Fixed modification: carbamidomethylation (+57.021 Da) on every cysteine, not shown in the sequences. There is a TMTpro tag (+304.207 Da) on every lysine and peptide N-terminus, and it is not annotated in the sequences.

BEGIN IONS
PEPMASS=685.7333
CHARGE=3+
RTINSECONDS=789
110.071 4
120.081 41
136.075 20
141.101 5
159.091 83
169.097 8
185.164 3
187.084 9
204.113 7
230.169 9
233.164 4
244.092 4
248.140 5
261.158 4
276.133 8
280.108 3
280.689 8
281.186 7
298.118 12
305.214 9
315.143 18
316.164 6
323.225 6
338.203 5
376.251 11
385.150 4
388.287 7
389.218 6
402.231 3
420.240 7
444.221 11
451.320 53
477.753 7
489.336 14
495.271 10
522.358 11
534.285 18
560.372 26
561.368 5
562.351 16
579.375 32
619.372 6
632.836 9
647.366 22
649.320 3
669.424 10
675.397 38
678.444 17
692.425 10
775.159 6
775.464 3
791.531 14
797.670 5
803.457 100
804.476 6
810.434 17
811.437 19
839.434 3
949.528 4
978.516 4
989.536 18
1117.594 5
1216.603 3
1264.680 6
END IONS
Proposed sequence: ALADQWQFLVQK [firm]
Modifications: only the fixed ones; Calculated mass: 2054.1810 Da; Cleavages seen: 11 of 11; Source protein: Spectrin alpha chain, non-erythrocytic 1 (SPTAN1, Q13813); Observed mass: 2054.178 Da; Order taken from the database: none
Annotation:
ion	m/z
y1	451.320
y2	579.375
y3	678.444
y4	791.531
b1	376.251
b2	489.336
b3	560.372
b4	675.397
b5	803.457
b6	989.536
b7	1117.594
y2-H2O	561.368
y2-NH3	562.351
a5	775.464
internal FL-CO	233.164
internal DQ	244.092
internal QF-CO	248.140
internal FL	261.158
internal QF	276.133
internal QW	315.143
internal QFL	389.218
immonium F	120.081
immonium W	159.091
whole tag	305.214

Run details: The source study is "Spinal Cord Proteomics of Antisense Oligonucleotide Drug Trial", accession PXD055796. In terms of species, the sample is from Homo sapiens. Cleaved with trypsin. Peptides were fragmented with HCD and the spectra were recorded on Orbitrap Astral.